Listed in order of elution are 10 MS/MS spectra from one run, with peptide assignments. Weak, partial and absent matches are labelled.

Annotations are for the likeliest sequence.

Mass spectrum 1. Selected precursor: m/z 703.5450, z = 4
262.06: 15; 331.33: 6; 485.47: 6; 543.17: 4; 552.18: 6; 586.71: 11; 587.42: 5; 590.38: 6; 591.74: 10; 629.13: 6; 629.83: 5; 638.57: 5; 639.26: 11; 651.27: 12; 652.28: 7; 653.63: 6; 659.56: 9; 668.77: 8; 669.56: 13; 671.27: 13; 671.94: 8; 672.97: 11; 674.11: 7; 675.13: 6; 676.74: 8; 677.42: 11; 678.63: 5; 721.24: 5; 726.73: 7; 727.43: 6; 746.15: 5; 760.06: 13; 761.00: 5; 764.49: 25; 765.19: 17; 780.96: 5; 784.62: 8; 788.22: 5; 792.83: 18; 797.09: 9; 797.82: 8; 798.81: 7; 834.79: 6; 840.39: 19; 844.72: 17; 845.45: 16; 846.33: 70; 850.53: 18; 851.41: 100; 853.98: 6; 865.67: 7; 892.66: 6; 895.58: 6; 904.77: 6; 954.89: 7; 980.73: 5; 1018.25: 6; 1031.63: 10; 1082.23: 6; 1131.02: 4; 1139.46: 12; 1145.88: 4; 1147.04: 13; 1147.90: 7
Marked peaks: no ion series assigned
Leading candidate: no peptide assigned

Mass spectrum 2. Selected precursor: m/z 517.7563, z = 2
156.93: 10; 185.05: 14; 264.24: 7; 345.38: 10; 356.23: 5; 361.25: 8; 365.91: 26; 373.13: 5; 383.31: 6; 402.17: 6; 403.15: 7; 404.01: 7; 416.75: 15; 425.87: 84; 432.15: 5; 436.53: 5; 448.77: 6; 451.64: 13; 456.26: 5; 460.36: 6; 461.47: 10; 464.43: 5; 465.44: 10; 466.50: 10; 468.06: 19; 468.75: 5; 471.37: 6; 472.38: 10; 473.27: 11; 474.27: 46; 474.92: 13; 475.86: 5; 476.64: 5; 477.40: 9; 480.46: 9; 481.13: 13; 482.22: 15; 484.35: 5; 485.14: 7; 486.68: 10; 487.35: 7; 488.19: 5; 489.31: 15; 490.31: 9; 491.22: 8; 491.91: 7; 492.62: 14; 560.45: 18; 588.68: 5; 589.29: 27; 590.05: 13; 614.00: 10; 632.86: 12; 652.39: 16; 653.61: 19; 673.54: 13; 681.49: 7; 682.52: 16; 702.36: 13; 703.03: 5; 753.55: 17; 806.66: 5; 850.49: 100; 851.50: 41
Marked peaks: [(361.25, "y2+"), (489.31, "y3+"), (652.39, "y4+"), (753.55, "y5+"), (850.49, "y6+"), (425.87, "y6++"), (474.27, "y7++"), (185.05, "b2+"), (383.31, "b4+"), (471.37, "y3-H2O+"), (264.24, "b3-H2O+"), (851.50, "y6+ isotope")]
Leading candidate: SPPTYQWR
Match probability: 0.99

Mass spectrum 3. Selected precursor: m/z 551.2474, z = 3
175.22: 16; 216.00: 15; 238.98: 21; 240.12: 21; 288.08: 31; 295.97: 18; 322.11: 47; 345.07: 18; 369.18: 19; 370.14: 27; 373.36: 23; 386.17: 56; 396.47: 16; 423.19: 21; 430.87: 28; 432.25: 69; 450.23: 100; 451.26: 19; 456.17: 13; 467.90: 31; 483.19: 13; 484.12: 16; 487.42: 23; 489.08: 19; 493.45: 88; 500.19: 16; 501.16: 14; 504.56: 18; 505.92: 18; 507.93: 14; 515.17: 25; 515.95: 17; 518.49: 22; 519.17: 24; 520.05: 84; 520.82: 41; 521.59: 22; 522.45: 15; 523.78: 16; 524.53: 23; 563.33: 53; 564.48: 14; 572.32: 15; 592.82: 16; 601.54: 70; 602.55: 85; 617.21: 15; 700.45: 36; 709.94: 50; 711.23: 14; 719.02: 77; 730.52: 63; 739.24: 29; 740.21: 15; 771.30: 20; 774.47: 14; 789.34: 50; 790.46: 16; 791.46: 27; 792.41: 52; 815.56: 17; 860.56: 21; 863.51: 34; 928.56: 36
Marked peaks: [(175.22, "y1+"), (322.11, "y2+"), (450.23, "y3+"), (563.33, "y4+"), (792.41, "y6+"), (863.51, "y7+"), (467.90, "y8++"), (518.49, "y9++"), (719.02, "y14++"), (617.21, "b7+"), (789.34, "b9+"), (430.87, "b10++"), (739.24, "b15++"), (369.18, "b5-H2O+"), (370.14, "b5-NH3+"), (771.30, "b9-H2O+"), (386.17, "b9-H2O++"), (592.82, "b13-H2O++"), (730.52, "b15-H2O++"), (432.25, "y3-H2O+ or y7++"), (451.26, "y3+ isotope"), (564.48, "y4+ isotope"), (790.46, "b9+ isotope")]
Leading candidate: SQGGGDDTAANN[+0.9840]IQFR
Match probability: 0.65
Runners-up: SQGGGDDTAAN[+0.9840]NIQFR (prob. 0.30)

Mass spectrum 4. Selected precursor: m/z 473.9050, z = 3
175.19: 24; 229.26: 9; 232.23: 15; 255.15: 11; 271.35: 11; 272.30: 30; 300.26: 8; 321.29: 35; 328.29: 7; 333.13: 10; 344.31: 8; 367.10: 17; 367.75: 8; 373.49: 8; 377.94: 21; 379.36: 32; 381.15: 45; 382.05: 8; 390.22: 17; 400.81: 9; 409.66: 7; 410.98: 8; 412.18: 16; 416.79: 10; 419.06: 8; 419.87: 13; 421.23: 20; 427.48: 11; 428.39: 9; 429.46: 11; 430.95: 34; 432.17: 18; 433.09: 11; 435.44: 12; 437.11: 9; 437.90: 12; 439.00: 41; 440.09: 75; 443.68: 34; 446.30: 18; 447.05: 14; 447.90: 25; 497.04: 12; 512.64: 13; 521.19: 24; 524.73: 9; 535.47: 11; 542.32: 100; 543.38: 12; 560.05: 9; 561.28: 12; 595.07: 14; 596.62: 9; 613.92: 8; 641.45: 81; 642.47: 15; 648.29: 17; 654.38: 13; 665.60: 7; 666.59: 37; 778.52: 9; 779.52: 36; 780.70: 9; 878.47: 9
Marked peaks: [(175.19, "y1+"), (232.23, "y2+"), (379.36, "y3+"), (542.32, "y4+"), (641.45, "y5+"), (377.94, "y6++"), (779.52, "b7+"), (390.22, "b7++"), (878.47, "b8+"), (440.09, "b8++"), (595.07, "b10++"), (430.95, "b8-H2O++"), (321.29, "a3+"), (543.38, "y4+ isotope"), (642.47, "y5+ isotope"), (780.70, "b7+ isotope")]
Leading candidate: HNPTN[+0.9840]TIVYFGR
Match probability: 0.50
Runners-up: HN[+0.9840]PTNTIVYFGR (prob. 0.45)

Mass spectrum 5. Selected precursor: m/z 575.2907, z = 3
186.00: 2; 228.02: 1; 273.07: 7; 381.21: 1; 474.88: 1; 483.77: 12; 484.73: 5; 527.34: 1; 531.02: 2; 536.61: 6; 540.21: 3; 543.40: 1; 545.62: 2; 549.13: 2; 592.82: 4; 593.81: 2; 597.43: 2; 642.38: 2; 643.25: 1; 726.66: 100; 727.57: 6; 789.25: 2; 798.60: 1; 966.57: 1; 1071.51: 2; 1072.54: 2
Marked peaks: [(1071.51, "y8+"), (536.61, "y8++"), (592.82, "y9++"), (273.07, "b2+"), (540.21, "b5+"), (726.66, "y12++ or b12++"), (1072.54, "y8+ isotope")]
Leading candidate: [+57.0215]-TNPAVIPIEC[+57.0215]HYPR
Match probability: 0.35

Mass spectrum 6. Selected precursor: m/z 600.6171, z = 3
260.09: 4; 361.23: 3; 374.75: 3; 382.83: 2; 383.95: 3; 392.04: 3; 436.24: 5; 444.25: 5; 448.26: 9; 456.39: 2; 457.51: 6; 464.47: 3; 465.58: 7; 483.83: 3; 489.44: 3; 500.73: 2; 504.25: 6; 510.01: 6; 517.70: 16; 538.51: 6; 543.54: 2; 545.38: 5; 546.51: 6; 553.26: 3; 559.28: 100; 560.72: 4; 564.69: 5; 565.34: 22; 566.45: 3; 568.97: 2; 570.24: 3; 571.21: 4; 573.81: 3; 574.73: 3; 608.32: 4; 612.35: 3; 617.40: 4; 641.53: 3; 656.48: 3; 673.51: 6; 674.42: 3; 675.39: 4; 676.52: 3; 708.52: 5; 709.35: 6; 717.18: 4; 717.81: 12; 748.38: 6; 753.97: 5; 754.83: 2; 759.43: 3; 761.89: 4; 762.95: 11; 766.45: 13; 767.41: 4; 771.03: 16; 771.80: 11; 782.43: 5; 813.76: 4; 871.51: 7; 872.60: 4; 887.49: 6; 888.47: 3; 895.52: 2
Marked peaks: [(361.23, "y2+"), (448.26, "y3+"), (608.32, "y4+"), (709.35, "y5+"), (766.45, "y6+"), (771.03, "y13++"), (260.09, "b2+"), (887.49, "b8+"), (517.70, "b9++"), (767.41, "y6+ isotope"), (888.47, "b8+ isotope")]
Leading candidate: VC[+57.0215]P[+15.9949]KPFAAFGTC[+57.0215]SWR
Match probability: 0.35
Runners-up: VC[+57.0215]PKP[+15.9949]FAAFGTC[+57.0215]SWR (prob. 0.30)

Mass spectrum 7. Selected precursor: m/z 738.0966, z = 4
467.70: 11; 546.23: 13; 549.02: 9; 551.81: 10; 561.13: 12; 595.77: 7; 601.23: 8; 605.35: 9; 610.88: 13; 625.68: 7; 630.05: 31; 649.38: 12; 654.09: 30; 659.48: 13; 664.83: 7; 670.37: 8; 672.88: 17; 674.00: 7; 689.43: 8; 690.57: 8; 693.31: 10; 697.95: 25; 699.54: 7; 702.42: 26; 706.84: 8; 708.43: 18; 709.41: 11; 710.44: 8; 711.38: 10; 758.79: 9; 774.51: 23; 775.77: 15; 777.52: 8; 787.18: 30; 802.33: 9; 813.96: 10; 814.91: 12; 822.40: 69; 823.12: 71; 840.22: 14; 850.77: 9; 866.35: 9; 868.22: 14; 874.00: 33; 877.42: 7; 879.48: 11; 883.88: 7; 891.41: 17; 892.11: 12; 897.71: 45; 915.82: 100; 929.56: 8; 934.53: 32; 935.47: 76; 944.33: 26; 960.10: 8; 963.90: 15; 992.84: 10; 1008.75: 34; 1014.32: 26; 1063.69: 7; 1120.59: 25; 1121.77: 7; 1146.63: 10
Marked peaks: [(546.23, "y5+"), (659.48, "y6+"), (774.51, "y7+"), (934.53, "y8+"), (1063.69, "y9+"), (1120.59, "y10+"), (654.09, "y11++"), (689.43, "y12++"), (649.38, "b10++"), (787.18, "b12++"), (822.40, "b13++"), (915.82, "b14++"), (610.88, "b14+++"), (944.33, "b15++"), (630.05, "b15+++"), (1008.75, "b16++"), (802.33, "b19+++"), (874.00, "b21+++"), (897.71, "b22+++"), (1121.77, "y10+ isotope")]
Leading candidate: KQFGAEC[+57.0215]K[+57.0215]YQFQAWGEC[+57.0215]DLNTALK
Match probability: 0.25
Runners-up: K[+57.0215]QFGAEC[+57.0215]KYQFQAWGEC[+57.0215]DLNTALK (prob. 0.20); KQFGAE[+57.0215]C[+57.0215]KYQFQAWGEC[+57.0215]DLNTALK (prob. 0.15); [+57.0215]-KQFGAEC[+57.0215]KYQFQAWGEC[+57.0215]DLNTALK (prob. 0.10)

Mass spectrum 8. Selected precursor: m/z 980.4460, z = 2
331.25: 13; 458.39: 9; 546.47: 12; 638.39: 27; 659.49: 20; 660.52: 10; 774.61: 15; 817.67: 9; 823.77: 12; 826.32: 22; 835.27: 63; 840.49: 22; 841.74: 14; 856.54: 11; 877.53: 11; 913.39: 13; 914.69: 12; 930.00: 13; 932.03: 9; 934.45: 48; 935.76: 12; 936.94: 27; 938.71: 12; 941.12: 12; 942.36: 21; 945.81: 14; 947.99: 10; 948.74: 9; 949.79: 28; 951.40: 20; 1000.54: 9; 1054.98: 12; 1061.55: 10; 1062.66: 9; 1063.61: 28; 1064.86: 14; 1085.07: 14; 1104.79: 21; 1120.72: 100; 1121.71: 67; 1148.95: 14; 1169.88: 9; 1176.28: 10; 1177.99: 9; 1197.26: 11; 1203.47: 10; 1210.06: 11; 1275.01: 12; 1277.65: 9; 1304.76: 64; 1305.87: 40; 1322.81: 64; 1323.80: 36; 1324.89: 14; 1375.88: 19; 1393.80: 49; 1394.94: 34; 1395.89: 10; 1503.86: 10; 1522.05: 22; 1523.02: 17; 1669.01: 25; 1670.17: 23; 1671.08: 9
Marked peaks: [(331.25, "y3+"), (546.47, "y5+"), (659.49, "y6+"), (774.61, "y7+"), (934.45, "y8+"), (1063.61, "y9+"), (1120.72, "y10+"), (1322.81, "y11+"), (1393.80, "y12+"), (1522.05, "y13+"), (1669.01, "y14+"), (835.27, "y14++"), (638.39, "b5+"), (840.49, "b6+"), (1503.86, "y13-H2O+"), (660.52, "y6+ isotope"), (1121.71, "y10+ isotope"), (1323.80, "y11+ isotope"), (1394.94, "y12+ isotope"), (1523.02, "y13+ isotope"), (1670.17, "y14+ isotope")]
Leading candidate: YQFQAW[+15.9949]GEC[+57.0215]DLNTALK
Match probability: 0.90

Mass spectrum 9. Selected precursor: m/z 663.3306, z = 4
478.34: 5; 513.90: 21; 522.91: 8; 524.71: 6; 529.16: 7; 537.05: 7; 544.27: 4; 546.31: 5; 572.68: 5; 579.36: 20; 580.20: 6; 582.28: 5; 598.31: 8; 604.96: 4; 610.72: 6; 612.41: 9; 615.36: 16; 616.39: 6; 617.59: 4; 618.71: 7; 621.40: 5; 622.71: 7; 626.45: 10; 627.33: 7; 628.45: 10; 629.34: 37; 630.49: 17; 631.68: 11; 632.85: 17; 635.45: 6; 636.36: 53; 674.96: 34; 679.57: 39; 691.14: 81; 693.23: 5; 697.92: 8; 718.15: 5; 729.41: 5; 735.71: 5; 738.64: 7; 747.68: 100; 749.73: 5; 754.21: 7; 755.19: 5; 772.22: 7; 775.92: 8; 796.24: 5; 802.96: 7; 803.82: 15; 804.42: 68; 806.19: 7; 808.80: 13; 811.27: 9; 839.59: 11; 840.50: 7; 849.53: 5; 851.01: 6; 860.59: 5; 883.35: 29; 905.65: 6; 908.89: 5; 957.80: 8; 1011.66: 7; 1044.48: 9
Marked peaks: [(691.14, "y13++"), (747.68, "y14++"), (804.42, "y15++"), (839.59, "y16++"), (883.35, "y17++"), (615.36, "b5+"), (1044.48, "b9+"), (579.36, "b10++"), (679.57, "b12++ or y19+++"), (616.39, "b5+ isotope")]
Leading candidate: NLC[+57.0215]NIPC[+71.0371]SALLSSDITASVNC[+57.0215]AKK
Match probability: 0.40

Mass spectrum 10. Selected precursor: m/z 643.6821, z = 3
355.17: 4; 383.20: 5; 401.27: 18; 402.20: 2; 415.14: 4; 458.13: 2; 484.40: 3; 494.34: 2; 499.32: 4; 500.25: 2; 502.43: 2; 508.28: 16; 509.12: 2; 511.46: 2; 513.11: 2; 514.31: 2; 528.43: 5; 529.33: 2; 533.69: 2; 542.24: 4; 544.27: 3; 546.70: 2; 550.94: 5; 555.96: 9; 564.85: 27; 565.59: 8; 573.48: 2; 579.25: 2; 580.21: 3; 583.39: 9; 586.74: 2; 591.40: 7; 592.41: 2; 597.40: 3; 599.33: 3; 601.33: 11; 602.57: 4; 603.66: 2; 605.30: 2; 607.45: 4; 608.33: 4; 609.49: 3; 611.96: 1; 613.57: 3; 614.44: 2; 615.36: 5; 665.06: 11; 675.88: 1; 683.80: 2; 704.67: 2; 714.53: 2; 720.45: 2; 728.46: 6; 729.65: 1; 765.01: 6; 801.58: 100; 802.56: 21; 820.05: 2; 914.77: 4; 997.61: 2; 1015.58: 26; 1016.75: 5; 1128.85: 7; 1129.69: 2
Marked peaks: [(494.34, "y4+"), (591.40, "y5+"), (801.58, "y7+"), (914.77, "y8+"), (607.45, "y11++"), (665.06, "y12++"), (765.01, "y14++"), (401.27, "b4+"), (502.43, "b5+"), (601.33, "b6+"), (1015.58, "b10+"), (508.28, "b10++"), (564.85, "b11++"), (613.57, "b12++"), (484.40, "b5-H2O+"), (583.39, "b6-H2O+"), (499.32, "b10-H2O++"), (555.96, "b11-H2O++"), (402.20, "b4+ isotope"), (592.41, "y5+ isotope"), (802.56, "y7+ isotope"), (1016.75, "b10+ isotope")]
Leading candidate: ETGITVN[+0.9840]GNQIPLPFSLK
Match probability: 0.80
Runners-up: ETGITVNGN[+0.9840]QIPLPFSLK (prob. 0.10)

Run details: The sample is from Gallus gallus. Proteins were digested with trypsin. Which instrument? LTQ Orbitrap Velos. Fragment masses are of low resolution, good to about 0.5 m/z.